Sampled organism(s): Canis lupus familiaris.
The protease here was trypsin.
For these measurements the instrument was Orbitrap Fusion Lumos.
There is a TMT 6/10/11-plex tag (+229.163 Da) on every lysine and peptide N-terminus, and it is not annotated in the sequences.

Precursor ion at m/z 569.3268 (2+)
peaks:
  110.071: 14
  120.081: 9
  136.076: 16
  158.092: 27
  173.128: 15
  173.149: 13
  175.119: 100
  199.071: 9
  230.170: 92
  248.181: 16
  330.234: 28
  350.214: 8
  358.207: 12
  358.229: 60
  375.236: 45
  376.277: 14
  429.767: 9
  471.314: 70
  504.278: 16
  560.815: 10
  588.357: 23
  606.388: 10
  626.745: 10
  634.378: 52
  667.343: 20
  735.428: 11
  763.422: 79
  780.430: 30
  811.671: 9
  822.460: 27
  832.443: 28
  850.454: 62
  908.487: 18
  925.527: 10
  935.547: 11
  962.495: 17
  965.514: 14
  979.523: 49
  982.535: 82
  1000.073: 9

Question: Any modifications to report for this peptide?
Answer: Nope.

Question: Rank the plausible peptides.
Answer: QLYESLR, very high

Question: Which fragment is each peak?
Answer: 175.119 [y1], 375.236 [y3], 504.278 [y4], 667.343 [y5], 780.430 [y6], 358.229 [b1], 471.314 [b2], 634.378 [b3], 763.422 [b4], 850.454 [b5], 158.092 [y1-NH3], 358.207 [y3-NH3], 832.443 [b5-H2O], 330.234 [a1], 606.388 [a3], 735.428 [a4], 822.460 [a5], 560.815 [prec-NH3++], 136.076 [immonium Y], 230.170 [whole tag]